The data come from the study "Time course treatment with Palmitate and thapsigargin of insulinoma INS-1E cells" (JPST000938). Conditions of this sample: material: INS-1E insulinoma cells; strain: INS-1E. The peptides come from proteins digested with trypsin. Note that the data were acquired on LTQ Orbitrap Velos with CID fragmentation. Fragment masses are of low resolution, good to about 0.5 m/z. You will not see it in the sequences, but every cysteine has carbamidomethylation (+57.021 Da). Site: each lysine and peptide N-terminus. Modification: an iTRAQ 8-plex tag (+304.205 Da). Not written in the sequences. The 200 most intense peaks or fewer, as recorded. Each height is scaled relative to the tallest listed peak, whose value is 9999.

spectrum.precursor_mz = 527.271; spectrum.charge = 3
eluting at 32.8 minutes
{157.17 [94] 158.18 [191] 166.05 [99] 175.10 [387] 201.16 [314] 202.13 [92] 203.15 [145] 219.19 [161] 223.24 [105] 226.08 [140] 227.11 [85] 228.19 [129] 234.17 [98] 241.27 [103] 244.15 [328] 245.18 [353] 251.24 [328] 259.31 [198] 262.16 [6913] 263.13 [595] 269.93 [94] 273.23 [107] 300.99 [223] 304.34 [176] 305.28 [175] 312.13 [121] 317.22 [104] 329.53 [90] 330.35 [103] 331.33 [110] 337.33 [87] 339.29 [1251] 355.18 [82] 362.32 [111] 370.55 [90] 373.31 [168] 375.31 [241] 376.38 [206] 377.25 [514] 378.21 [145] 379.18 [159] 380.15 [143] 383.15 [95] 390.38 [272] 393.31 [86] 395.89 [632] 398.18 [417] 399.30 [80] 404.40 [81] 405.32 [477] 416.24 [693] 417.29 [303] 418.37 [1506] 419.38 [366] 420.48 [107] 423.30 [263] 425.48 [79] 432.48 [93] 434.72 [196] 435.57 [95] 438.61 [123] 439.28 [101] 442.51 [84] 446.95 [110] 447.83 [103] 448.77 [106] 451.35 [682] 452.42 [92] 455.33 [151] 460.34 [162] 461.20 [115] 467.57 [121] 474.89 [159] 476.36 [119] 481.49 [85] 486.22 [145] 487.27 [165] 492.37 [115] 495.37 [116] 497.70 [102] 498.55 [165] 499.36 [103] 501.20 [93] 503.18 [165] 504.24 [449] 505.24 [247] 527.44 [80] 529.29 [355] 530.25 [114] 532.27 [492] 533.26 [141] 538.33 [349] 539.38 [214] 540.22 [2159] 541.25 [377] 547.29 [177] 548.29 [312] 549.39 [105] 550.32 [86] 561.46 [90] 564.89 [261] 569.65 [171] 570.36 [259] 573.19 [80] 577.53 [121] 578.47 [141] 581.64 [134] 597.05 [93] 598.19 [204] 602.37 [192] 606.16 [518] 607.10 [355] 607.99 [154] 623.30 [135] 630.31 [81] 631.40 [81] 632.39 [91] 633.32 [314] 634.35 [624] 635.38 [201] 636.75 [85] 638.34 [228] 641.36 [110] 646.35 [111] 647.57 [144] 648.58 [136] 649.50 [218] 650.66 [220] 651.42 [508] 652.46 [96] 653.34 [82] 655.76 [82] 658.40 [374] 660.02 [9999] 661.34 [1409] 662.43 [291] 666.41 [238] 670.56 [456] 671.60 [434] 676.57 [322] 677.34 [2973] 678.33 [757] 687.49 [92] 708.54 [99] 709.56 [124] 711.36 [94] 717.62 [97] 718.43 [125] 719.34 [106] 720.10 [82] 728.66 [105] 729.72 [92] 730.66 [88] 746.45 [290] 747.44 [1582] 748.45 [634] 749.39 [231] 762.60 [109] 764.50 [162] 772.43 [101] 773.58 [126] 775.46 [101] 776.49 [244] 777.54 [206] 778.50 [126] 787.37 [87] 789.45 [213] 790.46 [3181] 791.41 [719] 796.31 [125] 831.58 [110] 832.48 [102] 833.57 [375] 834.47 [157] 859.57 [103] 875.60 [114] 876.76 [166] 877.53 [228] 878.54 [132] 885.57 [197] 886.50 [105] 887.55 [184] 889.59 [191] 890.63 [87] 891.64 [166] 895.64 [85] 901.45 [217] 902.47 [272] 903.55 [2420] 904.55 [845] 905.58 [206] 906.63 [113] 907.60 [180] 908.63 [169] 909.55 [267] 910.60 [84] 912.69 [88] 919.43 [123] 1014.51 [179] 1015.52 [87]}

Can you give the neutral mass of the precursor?
From (m/z − 1.00728) × 3 we get 1578.791 Da.

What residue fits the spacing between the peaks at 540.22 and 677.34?
The gap equals 137.12 and corresponds to histidine (H), which has a residue mass of 137.06.

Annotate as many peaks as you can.
175.10: y1, 262.16: y2, 377.25: y3, 540.22: y4, 677.34: y5, 339.29: y5²⁺, 418.37: b1, 661.34: b3, 903.55: b5, 660.02: b8²⁺, 244.15: y2-H2O, 245.18: y2-NH3, 390.38: a1, 790.46: y6 or b4, 378.21: y3 13C, 419.38: b1 13C, 541.25: y4 13C, 662.43: b3 13C, 678.33: y5 13C, 904.55: b5 13C

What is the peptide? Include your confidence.
INEEIHYDSR - 0.99

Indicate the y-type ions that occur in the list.
y1, y2, y3, y4 and y5.